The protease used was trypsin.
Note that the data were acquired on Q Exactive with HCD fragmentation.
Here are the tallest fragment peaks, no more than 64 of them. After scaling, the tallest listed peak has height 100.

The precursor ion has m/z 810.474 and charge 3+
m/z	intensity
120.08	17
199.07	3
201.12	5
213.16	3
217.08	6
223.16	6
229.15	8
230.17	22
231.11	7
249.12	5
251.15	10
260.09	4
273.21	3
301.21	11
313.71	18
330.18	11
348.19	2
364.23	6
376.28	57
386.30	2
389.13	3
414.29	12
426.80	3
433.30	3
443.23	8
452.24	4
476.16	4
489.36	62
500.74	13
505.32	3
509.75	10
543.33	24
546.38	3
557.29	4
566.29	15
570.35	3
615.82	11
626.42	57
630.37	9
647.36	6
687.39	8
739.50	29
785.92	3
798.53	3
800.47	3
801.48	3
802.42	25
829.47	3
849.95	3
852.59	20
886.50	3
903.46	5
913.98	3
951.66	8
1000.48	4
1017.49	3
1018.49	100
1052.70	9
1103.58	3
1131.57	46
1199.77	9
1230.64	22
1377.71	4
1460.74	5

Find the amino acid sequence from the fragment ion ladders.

Precursor m/z 810.474 at 3+ works out to 2428.400 Da neutral mass.

y ladder, starting at 19.018 for water plus a proton, read from the C-terminus:
y1 376.28: +357.26 = K(+229.16)
y2 489.36: +113.08 = L/I
y3 626.42: +137.06 = H
y4 739.50: +113.08 = L/I
y5 852.59: +113.09 = L/I
y6 951.66: +99.07 = V
y7 1052.70: +101.04 = T
y8 1199.77: +147.07 = F
Difference between MH+ and the last y ion: 1229.64 = a gap, not read here

With a proton (1.007) as the starting point, the b ladder from the N-terminus reads:
b1 301.21: +300.20 = A with the terminal +229.16
b2 414.29: +113.08 = L/I
b3 543.33: +129.04 = E
b4 630.37: +87.04 = S
b5 687.39: +57.02 = G
b6 802.42: +115.03 = D
b7 903.46: +101.04 = T
b8 1018.49: +115.03 = D
b9 1131.57: +113.08 = L/I
b10 1230.64: +99.07 = V
b11 1377.71: +147.07 = F

The peptide [TMT6plex]-AIESGDTDLVFTVLLHLK[TMT6plex] is the match, with a theoretical mass of 2428.398 Da. Note that the steps do not separate L from I.

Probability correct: 0.99
Marked peaks: 376.28 y1, 489.36 y2, 626.42 y3, 313.71 y3(2+), 739.50 y4, 852.59 y5, 426.80 y5(2+), 951.66 y6, 1052.70 y7, 1199.77 y8, 301.21 b1, 414.29 b2, 543.33 b3, 630.37 b4, 687.39 b5, 802.42 b6, 903.46 b7, 1018.49 b8, 1131.57 b9, 1230.64 b10, 1377.71 b11, 1000.48 b8-18, 1460.74 b12-18, 273.21 a1, 386.30 a2, 1103.58 a9, 199.07 internal-ES-18, 201.12 internal-TV, 213.16 internal-LV, 217.08 internal-ES, 223.16 internal-LH-28, 231.11 internal-FT-18, 249.12 internal-FT, 251.15 internal-LH, 260.09 internal-SGD, 330.18 internal-VFT-18, 348.19 internal-VFT, 364.23 internal-LLH, 389.13 internal-ESGD, 120.08 F immonium, 230.17 whole tag